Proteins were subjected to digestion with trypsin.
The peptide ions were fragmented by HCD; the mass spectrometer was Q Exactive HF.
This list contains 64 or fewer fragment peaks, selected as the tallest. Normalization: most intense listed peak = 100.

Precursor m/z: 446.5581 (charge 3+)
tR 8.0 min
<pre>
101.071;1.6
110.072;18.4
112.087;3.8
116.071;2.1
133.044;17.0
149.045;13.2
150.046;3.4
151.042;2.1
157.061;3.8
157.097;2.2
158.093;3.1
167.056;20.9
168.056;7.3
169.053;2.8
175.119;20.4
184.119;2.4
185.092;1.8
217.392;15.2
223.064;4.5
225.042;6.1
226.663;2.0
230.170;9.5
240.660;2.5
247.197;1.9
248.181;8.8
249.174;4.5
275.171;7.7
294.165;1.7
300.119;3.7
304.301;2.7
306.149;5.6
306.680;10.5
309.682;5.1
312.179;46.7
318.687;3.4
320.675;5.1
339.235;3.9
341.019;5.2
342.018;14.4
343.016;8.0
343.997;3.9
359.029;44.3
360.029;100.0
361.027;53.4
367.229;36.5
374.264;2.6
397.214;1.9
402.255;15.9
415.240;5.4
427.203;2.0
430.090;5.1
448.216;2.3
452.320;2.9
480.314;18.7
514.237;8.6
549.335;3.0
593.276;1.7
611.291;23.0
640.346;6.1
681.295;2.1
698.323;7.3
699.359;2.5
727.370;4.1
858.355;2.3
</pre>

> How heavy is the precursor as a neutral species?
From (m/z − 1.00728) × 3 we get 1336.652 Da.

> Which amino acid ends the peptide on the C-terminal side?
Arginine (R)

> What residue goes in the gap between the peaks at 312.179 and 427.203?
The residue matching the gap of 115.024 is aspartate (D), residue mass 115.027.

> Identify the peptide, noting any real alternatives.
[+229.1629]-HLC[+57.0215]SPSDHR
Estimated probability: 0.99
Close rivals: -

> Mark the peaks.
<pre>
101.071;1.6 n/a
110.072;18.4 imm(H)
112.087;3.8 imm(R-NH3)
116.071;2.1 n/a
133.044;17.0 imm(C(cam))
149.045;13.2 n/a
150.046;3.4 n/a
151.042;2.1 n/a
157.061;3.8 n/a
157.097;2.2 n/a
158.093;3.1 y1-NH3
167.056;20.9 n/a
168.056;7.3 n/a
169.053;2.8 n/a
175.119;20.4 y1
184.119;2.4 b1^2
185.092;1.8 n/a
217.392;15.2 n/a
223.064;4.5 n/a
225.042;6.1 n/a
226.663;2.0 n/a
230.170;9.5 whole tag
240.660;2.5 b2^2
247.197;1.9 n/a
248.181;8.8 n/a
249.174;4.5 n/a
275.171;7.7 n/a
294.165;1.7 y2-H2O
300.119;3.7 int. PSD
304.301;2.7 n/a
306.149;5.6 y5^2
306.680;10.5 n/a
309.682;5.1 n/a
312.179;46.7 y2
318.687;3.4 n/a
320.675;5.1 b3^2
339.235;3.9 a1
341.019;5.2 n/a
342.018;14.4 n/a
343.016;8.0 n/a
343.997;3.9 n/a
359.029;44.3 n/a
360.029;100.0 n/a
361.027;53.4 n/a
367.229;36.5 b1
374.264;2.6 n/a
397.214;1.9 n/a
402.255;15.9 n/a
415.240;5.4 n/a
427.203;2.0 y3
430.090;5.1 n/a
448.216;2.3 n/a
452.320;2.9 a2
480.314;18.7 b2
514.237;8.6 y4
549.335;3.0 n/a
593.276;1.7 y5-H2O
611.291;23.0 y5
640.346;6.1 b3
681.295;2.1 y6-NH3
698.323;7.3 y6
699.359;2.5 n/a
727.370;4.1 n/a
858.355;2.3 y7
</pre>